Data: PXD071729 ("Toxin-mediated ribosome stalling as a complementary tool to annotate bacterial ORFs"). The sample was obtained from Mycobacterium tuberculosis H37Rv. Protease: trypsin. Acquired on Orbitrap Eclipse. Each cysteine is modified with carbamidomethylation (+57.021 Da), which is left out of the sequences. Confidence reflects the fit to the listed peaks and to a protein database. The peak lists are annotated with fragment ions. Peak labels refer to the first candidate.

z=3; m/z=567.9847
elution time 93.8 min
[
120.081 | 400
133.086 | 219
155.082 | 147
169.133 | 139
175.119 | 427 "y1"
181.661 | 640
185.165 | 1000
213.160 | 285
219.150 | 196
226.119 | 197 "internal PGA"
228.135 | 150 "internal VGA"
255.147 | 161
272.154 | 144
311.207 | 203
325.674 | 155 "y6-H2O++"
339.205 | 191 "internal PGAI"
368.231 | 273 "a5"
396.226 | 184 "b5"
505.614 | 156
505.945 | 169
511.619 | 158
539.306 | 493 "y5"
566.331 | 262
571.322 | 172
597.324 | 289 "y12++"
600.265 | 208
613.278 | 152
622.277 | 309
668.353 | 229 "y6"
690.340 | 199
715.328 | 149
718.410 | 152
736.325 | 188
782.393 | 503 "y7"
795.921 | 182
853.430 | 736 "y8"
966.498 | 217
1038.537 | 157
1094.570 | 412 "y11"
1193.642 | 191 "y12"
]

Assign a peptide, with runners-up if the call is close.
IGPGAIVGAIANEGGLHR 99%

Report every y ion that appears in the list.
y1, y5, y6, y7, y8, y11 and y12.